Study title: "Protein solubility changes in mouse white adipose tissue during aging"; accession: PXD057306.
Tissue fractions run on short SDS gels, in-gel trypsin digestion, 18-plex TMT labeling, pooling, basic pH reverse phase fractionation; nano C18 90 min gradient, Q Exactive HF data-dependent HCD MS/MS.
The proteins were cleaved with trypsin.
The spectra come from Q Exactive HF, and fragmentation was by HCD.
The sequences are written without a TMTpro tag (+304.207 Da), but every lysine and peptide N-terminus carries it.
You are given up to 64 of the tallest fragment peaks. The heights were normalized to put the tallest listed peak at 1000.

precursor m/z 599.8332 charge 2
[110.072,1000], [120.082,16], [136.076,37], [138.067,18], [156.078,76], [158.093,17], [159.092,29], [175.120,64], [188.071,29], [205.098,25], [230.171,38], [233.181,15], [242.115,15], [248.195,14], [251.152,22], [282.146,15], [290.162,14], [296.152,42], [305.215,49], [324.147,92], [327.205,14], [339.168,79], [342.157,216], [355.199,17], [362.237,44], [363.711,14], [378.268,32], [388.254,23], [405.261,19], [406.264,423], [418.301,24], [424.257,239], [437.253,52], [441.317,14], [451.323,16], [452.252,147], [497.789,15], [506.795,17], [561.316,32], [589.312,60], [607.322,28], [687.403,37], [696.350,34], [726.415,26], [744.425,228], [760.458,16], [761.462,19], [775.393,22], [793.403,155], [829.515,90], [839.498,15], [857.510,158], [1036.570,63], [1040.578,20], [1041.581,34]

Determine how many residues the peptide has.
8 residues.

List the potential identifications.
TPPSGLHW (0.99)

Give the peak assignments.
205.098 [y1], 342.157 [y2], 696.350 [y6], 793.403 [y7], 406.264 [b1], 687.403 [b4], 744.425 [b5], 857.510 [b6], 497.789 [b7^2+], 324.147 [y2-H2O], 775.393 [y7-H2O], 726.415 [b5-H2O], 839.498 [b6-H2O], 378.268 [a1], 829.515 [a6], 242.115 [internal PSG], 251.152 [internal LH], 282.146 [internal PPS], 339.168 [internal PPSG], 355.199 [internal PSGL], 452.252 [internal PPSGL], 589.312 [internal PPSGLH], 110.072 [immonium H], 159.092 [immonium W], 305.215 [cleaved tag]